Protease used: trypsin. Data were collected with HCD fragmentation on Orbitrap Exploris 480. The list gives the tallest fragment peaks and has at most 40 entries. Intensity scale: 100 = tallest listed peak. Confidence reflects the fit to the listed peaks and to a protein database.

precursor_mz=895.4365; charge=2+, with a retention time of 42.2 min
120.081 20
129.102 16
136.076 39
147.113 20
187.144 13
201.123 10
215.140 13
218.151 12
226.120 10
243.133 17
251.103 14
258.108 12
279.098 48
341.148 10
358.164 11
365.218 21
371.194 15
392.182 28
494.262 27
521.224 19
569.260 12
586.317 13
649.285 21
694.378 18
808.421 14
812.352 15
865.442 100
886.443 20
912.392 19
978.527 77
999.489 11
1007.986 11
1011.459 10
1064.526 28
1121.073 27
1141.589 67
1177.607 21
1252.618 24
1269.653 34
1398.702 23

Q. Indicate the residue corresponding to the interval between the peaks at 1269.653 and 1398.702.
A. For a gap of 129.049, the match is glutamate (E), with residue mass 129.043.

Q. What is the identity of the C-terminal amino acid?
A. K, lysine.

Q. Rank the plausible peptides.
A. YDLEQYLGNTVEFAK
Probability correct: 99%

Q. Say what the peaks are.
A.
F immonium: 120.081
y1-H2O: 129.102
Y immonium: 136.076
y1: 147.113
y2-NH3: 201.123
internal LE-CO: 215.140
y2: 218.151
internal LE: 243.133
a2: 251.103
internal EQ: 258.108
b2: 279.098
internal DLE: 358.164
y3: 365.218
internal LEQ: 371.194
b3: 392.182
y4: 494.262
b4: 521.224
b5: 649.285
y6: 694.378
y7: 808.421
b6: 812.352
y8: 865.442
y9: 978.527
y10: 1141.589
y11-NH3: 1252.618
y11: 1269.653
y12: 1398.702

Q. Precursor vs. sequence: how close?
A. Error in ppm: +0.8 (calculated m/z 895.4358).

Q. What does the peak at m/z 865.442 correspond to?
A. The ion y8 accounts for m/z 865.442: the last 8 residues (GNTVEFAK), charge 1+.

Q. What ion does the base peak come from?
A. The ion at m/z 865.442 is y8, corresponding to the last 8 residues (GNTVEFAK), charge 1+.

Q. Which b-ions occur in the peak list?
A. b2, b3, b4, b5 and b6.